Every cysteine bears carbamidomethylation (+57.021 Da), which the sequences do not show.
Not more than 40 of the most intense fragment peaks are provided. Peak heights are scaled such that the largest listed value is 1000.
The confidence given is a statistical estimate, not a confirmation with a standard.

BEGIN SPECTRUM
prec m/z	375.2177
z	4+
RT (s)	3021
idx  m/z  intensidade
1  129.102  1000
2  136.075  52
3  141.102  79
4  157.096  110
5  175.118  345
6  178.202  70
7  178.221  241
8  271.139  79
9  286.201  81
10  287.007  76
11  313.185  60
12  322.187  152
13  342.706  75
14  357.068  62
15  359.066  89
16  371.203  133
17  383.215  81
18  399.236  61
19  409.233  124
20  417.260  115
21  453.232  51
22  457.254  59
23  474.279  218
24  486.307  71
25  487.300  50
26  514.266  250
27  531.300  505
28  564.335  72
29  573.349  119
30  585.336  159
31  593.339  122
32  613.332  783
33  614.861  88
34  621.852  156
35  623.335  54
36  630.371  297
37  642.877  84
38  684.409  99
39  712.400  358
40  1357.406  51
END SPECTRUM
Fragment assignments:
y_1 175.118
y_2 417.260
y_3 531.300
y_4 630.371
y_8++ 564.335
y_9++ 621.852
b_2 157.096
y_3-NH3 514.266
y_4-NH3 613.332
y_5-NH3 712.400
a_2 129.102
VVN internal 313.185
VDR internal 371.203
RLE internal 399.236
Leading candidate: GVVDRLEVVNK(+114.04)R
Certainty: 99%
Chemical formula: C63H112N22O20
Theoretical neutral mass: 1496.8423 Da
Error: -0.4 ppm
Share of listed intensity explained: 63%
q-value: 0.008
Taxon: Homo sapiens
Observed mass: 1496.842 Da

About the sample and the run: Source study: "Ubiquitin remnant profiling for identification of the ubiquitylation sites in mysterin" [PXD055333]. Sample organism: Homo sapiens. HEK293T lysates trypsin-digested; K-ε-GG ubiquitin remnant peptides enriched (PTMScan kit); EASY-nLC 1200 C18 120-min gradient; Orbitrap Fusion Lumos DDA, HCD 30%. Sample details: strain: HEK293T; material: cells; genotype: mysterin RING finger mutant (H4014N) overexpression; extract: K-ε-GG ubiquitin remnant peptide enrichment. Cleaved with trypsin. Instrument and fragmentation method: Orbitrap Fusion Lumos, HCD.